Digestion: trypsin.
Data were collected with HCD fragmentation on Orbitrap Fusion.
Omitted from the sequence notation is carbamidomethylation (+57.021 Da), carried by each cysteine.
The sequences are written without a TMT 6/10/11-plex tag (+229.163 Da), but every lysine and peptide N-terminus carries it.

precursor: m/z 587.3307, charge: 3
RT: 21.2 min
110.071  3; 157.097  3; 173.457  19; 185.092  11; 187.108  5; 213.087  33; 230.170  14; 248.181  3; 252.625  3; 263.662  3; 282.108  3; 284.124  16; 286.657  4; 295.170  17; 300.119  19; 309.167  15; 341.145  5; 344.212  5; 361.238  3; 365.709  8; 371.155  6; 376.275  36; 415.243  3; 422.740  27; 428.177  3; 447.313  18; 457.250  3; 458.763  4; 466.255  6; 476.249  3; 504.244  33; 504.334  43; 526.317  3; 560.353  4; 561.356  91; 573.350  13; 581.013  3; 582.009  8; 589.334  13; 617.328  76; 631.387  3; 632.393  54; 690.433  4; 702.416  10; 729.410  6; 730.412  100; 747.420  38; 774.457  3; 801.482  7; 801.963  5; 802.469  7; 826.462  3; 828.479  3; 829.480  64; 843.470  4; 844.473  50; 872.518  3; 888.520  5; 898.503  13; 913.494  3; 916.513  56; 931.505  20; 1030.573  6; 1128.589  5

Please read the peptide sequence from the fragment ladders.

A precursor at m/z 587.3307 with charge 3+ means a neutral mass of 1758.970 Da.

y series from the C-terminal end, starting value H2O + H+ (19.018):
y1 376.275: +357.257 = K(+229.16)
y2 447.313: +71.038 = A
y3 504.334: +57.021 = G
y4 561.356: +57.022 = G
y5 632.393: +71.037 = A
y6 747.420: +115.027 = D
y7 844.473: +97.053 = P
y8 931.505: +87.032 = S
y9 1030.573: +99.068 = V
From the end of the y ladder to the whole peptide (MH+): 729.40 = an unresolved gap

b ladder (N-terminus first), start = proton (1.007):
b1 344.212: +343.205 = N with the terminal +229.16
b2 504.244: +160.032 = C(+57.02)
b3 617.328: +113.084 = L/I
b4 730.412: +113.084 = L/I
b5 829.480: +99.068 = V
b6 916.513: +87.033 = S
b8 1128.589: +212.076 = a gap that may be D + P (this step gives no order)

Matched to NCIIVSPDAGGAK, 1758.970 Da calc. The ladders do not distinguish L from I.

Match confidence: 99%
Peak labels:
376.275: y1
447.313: y2
504.334: y3
561.356: y4
632.393: y5
747.420: y6
844.473: y7
422.740: y7^2+
931.505: y8
466.255: y8^2+
1030.573: y9
344.212: b1
504.244: b2
617.328: b3
730.412: b4
829.480: b5
916.513: b6
1128.589: b8
729.410: y6-H2O
826.462: y7-H2O
913.494: y8-H2O
457.250: y8-H2O^2+
898.503: b6-H2O
476.249: a2
589.334: a3
702.416: a4
801.482: a5
888.520: a6
157.097: internal SP-CO
185.092: internal SP
187.108: internal VS
213.087: internal PD
282.108: internal SPD-H2O
284.124: internal PDA
300.119: internal SPD
341.145: internal PDAG
371.155: internal SPDA
230.170: cleaved tag